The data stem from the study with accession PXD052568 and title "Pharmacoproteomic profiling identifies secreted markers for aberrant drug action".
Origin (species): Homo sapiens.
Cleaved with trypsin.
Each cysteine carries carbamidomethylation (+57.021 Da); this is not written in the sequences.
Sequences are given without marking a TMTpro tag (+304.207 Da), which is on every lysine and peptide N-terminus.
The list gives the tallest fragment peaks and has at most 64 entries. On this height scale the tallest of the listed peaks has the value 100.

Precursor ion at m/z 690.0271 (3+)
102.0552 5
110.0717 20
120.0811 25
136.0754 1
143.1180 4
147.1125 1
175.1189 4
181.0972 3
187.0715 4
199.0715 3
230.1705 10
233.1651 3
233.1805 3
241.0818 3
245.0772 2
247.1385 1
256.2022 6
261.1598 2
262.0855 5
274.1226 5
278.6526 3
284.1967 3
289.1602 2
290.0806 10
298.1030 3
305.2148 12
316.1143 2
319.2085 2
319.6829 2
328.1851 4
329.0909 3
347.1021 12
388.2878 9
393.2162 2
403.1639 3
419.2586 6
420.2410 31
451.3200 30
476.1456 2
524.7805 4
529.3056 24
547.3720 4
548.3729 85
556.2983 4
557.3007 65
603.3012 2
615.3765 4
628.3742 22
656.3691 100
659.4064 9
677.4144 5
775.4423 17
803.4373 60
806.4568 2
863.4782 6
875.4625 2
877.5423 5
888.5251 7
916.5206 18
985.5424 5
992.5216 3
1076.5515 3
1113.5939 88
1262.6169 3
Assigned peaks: 656.3691 [b3], 548.3729 [y2], 557.3007 [b2], 803.4373 [b4], 420.2410 [b1], 451.3200 [y1], 120.0811 [Imm-F], 529.3056 [a2], 628.3742 [a3], 110.0717 [Imm-H], 916.5206 [b5], 775.4423 [a4], 347.1021 [int. CEG], 305.2148 [cleaved tag], 290.0806 [int. CE], 659.4064 [y3-H2O], 888.5251 [a5], 863.4782 [y5], 677.4144 [y3], 274.1226 [int. LC], 102.0552 [Imm-E], 262.0855 [int. CE-CO], 187.0715 [int. EG], 233.1651 [int. FL-CO], 1262.6169 [b8], 1076.5515 [b6], 992.5216 [y6], 298.1030 [int. EGE-H2O], 329.0909 [int. CEG-H2O], 403.1639 [int. LCE], 393.2162 [b4-H2O²⁺], 603.3012 [b7²⁺], 261.1598 [int. FL], 806.4568 [y4], 319.6829 [b3-H2O²⁺], 476.1456 [int. CEGE], 316.1143 [int. EGE]
Best hit: DHVFLCEGEEPK
How sure: high
PTMs: only the fixed ones; Elemental formula: C79[13C]14H144N18[15N]4O28S; Explained intensity: 77%; Bonds covered: 11 of 11; Protein match: Jupiter microtubule associated homolog 2 (JPT2, Q9H910); Observed mass: 2067.059 Da